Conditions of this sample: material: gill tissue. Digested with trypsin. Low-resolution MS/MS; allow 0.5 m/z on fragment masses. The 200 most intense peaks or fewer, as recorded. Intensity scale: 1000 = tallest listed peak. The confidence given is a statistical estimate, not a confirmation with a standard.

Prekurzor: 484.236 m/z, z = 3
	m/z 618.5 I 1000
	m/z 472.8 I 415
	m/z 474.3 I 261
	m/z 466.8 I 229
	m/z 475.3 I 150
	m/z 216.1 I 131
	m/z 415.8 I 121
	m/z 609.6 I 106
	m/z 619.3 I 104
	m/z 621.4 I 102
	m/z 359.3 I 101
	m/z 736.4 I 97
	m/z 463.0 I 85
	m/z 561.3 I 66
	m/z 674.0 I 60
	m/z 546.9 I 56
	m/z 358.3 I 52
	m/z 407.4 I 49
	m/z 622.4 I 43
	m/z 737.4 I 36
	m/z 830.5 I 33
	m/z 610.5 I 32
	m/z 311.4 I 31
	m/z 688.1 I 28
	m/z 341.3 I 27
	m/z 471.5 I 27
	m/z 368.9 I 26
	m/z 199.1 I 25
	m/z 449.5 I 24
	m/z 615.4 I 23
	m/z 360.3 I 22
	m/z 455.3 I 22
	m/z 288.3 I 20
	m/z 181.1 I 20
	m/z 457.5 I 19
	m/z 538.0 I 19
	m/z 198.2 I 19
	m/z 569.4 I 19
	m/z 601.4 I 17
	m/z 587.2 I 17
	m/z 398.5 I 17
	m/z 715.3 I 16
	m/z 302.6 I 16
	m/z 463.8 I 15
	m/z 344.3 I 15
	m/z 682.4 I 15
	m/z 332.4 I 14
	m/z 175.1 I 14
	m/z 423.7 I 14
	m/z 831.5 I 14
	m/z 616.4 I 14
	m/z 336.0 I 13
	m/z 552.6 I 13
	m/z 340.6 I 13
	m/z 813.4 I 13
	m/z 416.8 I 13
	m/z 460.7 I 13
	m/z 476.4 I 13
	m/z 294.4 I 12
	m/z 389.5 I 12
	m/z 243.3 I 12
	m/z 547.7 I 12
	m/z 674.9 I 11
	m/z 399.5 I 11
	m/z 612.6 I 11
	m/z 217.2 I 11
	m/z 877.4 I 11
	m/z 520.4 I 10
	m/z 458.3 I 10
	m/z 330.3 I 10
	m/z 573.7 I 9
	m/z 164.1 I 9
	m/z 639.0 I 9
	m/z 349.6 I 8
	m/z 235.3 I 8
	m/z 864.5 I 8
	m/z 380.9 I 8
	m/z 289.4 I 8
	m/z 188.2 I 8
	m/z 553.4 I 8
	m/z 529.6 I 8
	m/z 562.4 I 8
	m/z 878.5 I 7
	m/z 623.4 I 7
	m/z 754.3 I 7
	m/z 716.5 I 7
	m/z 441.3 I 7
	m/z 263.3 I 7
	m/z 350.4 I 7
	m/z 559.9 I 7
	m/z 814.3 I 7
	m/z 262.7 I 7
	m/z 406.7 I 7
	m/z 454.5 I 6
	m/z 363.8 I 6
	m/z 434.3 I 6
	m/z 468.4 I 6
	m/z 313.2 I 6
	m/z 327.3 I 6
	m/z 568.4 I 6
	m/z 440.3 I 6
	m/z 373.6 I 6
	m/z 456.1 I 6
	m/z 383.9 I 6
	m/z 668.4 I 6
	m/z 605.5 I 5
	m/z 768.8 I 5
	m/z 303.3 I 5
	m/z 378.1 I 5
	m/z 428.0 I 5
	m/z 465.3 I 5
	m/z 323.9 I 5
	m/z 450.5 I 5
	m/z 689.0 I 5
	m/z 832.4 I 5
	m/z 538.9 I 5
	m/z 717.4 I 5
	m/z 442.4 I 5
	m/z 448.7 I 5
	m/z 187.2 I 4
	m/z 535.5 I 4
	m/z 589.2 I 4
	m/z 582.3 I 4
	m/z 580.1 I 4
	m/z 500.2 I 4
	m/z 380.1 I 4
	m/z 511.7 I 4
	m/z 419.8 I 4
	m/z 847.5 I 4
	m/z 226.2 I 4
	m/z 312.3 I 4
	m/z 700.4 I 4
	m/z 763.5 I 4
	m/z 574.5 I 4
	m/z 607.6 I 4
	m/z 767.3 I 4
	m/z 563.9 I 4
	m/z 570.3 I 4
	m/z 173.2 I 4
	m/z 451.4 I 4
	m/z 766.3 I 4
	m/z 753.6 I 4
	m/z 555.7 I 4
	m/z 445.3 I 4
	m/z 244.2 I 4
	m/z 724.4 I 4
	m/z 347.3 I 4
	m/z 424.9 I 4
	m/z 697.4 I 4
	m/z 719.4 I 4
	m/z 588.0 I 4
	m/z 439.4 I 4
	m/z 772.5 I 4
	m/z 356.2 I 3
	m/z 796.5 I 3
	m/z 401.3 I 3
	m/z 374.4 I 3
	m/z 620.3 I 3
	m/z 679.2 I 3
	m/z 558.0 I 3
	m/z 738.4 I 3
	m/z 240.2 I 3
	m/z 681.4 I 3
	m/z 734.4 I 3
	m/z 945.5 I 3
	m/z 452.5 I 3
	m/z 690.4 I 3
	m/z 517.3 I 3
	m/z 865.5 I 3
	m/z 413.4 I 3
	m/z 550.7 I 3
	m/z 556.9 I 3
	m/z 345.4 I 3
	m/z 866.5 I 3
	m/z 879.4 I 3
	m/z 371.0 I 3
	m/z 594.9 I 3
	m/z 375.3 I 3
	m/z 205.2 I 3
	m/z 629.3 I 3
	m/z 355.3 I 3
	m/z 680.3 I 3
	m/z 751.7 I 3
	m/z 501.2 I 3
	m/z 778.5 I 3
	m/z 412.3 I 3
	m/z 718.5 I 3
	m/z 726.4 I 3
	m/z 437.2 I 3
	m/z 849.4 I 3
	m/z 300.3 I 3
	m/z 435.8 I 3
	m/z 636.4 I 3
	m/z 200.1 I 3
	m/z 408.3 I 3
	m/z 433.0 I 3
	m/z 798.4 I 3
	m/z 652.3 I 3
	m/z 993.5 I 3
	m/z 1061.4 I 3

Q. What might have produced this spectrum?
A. SQNKEQDFDAIR
Certainty: very strong

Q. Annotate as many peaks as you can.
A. 618.5 y10^2 | 474.3 y4 | 216.1 b2 | 415.8 b7^2 | 609.6 y10-H2O^2 or y10-NH3^2 | 621.4 y5 | 359.3 y3 | 736.4 y6 | 561.3 y9^2 | 546.9 b9^2 | 358.3 b6^2 | 622.4 y5 isotope | 737.4 y6 isotope | 830.5 b7 | 311.4 y5^2 | 341.3 y3-H2O | 199.1 b2-NH3 | 360.3 y3 isotope | 455.3 y11^3 | 288.3 y2 | 831.5 b7 isotope

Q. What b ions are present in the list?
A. b2, b6, b7 and b9.

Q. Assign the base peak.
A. That peak, m/z 618.5, is y10^2: the last 10 residues (NKEQDFDAIR), charge 2+.